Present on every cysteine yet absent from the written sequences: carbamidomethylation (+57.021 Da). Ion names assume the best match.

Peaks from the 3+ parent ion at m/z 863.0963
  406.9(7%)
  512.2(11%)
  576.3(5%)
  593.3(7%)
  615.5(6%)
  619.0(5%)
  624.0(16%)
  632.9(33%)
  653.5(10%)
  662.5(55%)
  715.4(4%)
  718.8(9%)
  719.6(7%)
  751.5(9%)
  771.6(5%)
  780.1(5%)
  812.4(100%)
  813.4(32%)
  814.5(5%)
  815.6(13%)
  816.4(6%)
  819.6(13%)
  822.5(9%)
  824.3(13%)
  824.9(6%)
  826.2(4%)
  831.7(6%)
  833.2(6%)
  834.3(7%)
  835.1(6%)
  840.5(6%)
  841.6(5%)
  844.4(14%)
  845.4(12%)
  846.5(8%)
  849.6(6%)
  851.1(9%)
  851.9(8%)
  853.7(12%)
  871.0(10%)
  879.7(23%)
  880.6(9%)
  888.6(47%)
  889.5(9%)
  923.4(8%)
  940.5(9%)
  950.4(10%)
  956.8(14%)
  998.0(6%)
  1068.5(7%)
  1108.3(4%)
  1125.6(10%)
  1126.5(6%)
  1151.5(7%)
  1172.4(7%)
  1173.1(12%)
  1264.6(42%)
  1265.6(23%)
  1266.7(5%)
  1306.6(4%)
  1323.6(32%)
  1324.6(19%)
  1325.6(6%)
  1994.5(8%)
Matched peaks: y8(2+) = 406.9, b5 = 593.3, b12-18(2+) = 624.0, b12(2+) = 632.9, y14-18(2+) = 653.5, y14(2+) = 662.5, y7 = 715.4, y15(2+) = 718.8, b7 or b15-18(2+) = 751.5, b16-18(2+) = 780.1, y8 = 812.4, y8 isotope = 813.4, b17-18(2+) = 815.6, y17(2+) = 819.6, b8 = 822.5, b17(2+) = 824.3, b18-18(2+) = 879.7, b18(2+) = 888.6, y9-17 = 923.4, y9 = 940.5, b9 = 950.4, y21(2+) = 998.0, y11 = 1068.5, y12 = 1125.6, y12 isotope = 1126.5, b11 = 1151.5, b12 = 1264.6, b12 isotope = 1265.6, y14-17 = 1306.6, y14 = 1323.6, y14 isotope = 1324.6
Rank 1: LHNDLGTAQSNLPTGGAQPGPSTEPK
Reliability: confident
Chemical formula: C109H175N33O40
Calculated monoisotopic mass: 2586.2674 Da
Cleavages seen: 10 of 25
From protein: C2H2-type domain-containing protein (CGI_10001056, K1PVI0)
Protein positions: 471-496
Protein's organism: Magallana gigas
Neutral mass: 2586.267 Da
Residues whose order the peaks leave open: L1-L5, G6-A8, S10-N11, P13-T14, G16-A17, G20-K26

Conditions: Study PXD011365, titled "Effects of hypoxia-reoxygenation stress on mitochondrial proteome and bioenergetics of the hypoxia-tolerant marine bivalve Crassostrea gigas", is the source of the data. Species of origin: Magallana gigas. Conditions of this sample: material: gill mitochondria; extract: phosphoprotein-enriched mitochondrial proteins. The protease used was trypsin. Expect fragment mass errors of up to 0.5 m/z.